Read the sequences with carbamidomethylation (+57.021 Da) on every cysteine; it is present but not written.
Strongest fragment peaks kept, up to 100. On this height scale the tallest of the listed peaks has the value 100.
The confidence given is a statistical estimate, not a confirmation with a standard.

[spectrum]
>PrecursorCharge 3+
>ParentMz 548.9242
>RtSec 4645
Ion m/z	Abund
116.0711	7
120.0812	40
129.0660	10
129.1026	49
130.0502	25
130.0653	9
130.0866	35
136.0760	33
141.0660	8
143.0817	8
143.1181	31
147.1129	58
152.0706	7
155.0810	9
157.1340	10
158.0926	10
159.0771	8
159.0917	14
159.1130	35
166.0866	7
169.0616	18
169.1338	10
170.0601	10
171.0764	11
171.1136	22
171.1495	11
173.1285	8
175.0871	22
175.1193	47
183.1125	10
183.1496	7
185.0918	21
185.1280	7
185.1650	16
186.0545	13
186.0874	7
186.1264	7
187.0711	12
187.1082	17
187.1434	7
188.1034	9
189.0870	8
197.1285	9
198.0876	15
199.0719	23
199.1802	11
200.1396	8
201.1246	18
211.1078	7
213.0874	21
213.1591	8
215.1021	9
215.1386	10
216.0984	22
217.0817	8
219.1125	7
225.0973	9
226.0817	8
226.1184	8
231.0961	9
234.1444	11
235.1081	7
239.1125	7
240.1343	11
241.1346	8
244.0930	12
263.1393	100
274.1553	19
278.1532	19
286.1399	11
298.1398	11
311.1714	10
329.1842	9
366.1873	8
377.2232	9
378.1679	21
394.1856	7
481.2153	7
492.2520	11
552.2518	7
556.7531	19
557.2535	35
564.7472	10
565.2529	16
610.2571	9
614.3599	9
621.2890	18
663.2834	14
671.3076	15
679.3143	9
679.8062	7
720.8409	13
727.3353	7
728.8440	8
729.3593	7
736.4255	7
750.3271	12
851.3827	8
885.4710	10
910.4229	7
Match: (ac)-SGGAAHSALTEEDVMK (very strong, 99%)
Mods: acetylation on the N-terminus; Backbone bonds with an ion: 11 of 15; Observed mass: 1643.751 Da; Order taken from the database: A4-S7, A8-L9
Fragment annotation:
y1-H2O: 129.1026
b1: 130.0502
y1-NH3: 130.0866
y1: 147.1129
a2: 159.0771
b2-H2O: 169.0616
int GGA: 186.0874
b2: 187.0711
a3: 216.0984
b3-H2O: 226.0817
b3: 244.0930
y2: 278.1532
y3: 377.2232
y4: 492.2520
b7: 610.2571
y5: 621.2890
b8-H2O: 663.2834
y14-H2O(2+): 720.8409
y6: 750.3271
y7: 851.3827

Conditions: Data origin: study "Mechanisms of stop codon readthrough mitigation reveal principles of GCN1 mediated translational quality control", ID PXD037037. Organisms in this study: Caenorhabditis elegans and Homo sapiens. Proteins were digested with trypsin. Instrument used: Q Exactive HF. Fragmentation used: HCD.